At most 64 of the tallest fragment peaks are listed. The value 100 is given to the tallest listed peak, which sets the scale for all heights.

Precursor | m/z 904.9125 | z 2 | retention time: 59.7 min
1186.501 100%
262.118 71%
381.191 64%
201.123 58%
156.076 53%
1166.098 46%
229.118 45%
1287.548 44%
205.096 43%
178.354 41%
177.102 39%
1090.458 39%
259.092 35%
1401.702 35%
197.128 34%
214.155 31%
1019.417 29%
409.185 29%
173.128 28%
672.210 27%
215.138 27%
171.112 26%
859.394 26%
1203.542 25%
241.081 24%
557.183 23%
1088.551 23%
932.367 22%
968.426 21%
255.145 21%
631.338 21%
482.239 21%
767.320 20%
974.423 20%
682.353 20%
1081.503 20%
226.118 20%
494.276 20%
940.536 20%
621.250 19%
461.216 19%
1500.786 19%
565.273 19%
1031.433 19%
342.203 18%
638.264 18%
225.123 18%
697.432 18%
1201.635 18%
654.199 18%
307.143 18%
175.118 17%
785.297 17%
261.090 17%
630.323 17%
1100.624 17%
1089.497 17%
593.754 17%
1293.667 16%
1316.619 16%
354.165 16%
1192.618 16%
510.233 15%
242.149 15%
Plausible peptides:
- GFGFITPDDGGDDLFVH, very high, 99%
Formula: C83H113N19O27
Monoisotopic mass: 1807.8053 Da
Matched intensity: 33%
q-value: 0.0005
Neutral mass: 1807.810 Da
Order not fixed by the main ion series: G1-F2, P7-D8, G10-D12, D13-F15
Peak labels: {"156.076": "y1 +H", "255.145": "y2 +V", "630.323": "y5 +DLF", "859.394": "y8 +GGD", "974.423": "y9 +D", "1186.501": "y11 +PD", "593.754": "y11++", "1287.548": "y12 +T", "205.096": "b2 +GF", "262.118": "b3 +G", "409.185": "b4 +F", "177.102": "a2", "381.191": "a4", "557.183": "internal-PDDGGD"}

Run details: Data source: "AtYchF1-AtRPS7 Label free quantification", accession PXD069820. Source species: Arabidopsis thaliana. Recorded for this sample: material: whole seedlings; time: 11 days old. Peptides were produced with trypsin as the protease. Precursors were fragmented using HCD; instrument: Orbitrap Fusion Lumos.